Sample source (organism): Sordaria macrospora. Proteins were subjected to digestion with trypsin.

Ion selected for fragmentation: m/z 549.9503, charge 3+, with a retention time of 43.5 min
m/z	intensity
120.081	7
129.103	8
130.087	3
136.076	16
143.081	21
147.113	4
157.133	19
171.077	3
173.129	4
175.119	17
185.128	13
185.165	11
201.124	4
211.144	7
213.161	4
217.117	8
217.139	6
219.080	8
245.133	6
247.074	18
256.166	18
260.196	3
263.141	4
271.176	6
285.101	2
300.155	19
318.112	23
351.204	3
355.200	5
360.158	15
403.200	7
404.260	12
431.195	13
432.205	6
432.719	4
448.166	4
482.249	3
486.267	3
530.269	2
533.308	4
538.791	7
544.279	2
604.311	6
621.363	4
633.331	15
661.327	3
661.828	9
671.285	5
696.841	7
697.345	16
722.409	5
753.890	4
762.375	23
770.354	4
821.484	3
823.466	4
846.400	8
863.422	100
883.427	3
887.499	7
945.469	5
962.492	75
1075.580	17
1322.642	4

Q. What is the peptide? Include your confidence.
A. AALADMLVTENDKTR
Conf.: confident, 99%
Runners-up: -

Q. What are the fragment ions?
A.
b2 143.081
internal AL-CO 157.133
internal VT-CO 173.129
y1 175.119
internal AL 185.128
internal LV-CO 185.165
internal VT 201.124
internal LV 213.161
internal ML-CO 217.139
internal DM-CO 219.080
internal ML 245.133
internal DM 247.074
b3 256.166
internal LAD 300.155
internal ADM 318.112
internal DML 360.158
y3 404.260
internal LADM 431.195
p-NH3+++ 544.279
y5 633.331
y11++ 661.327
y12++ 696.841
y6 762.375
y7-NH3 846.400
y7 863.422
y8-NH3 945.469
y8 962.492
y9 1075.580

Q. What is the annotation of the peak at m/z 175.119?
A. m/z 175.119 is assigned as y1, that is, the last residue (R), charge 1+.

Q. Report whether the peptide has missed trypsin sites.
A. Cleavage did not occur after K13; the total is 1.

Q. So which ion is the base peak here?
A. m/z 863.422 is identified as y7, representing the last 7 residues (TENDKTR), charge 1+.

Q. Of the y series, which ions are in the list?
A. y1, y3, y5, y6, y7, y8, y9, y11 and y12.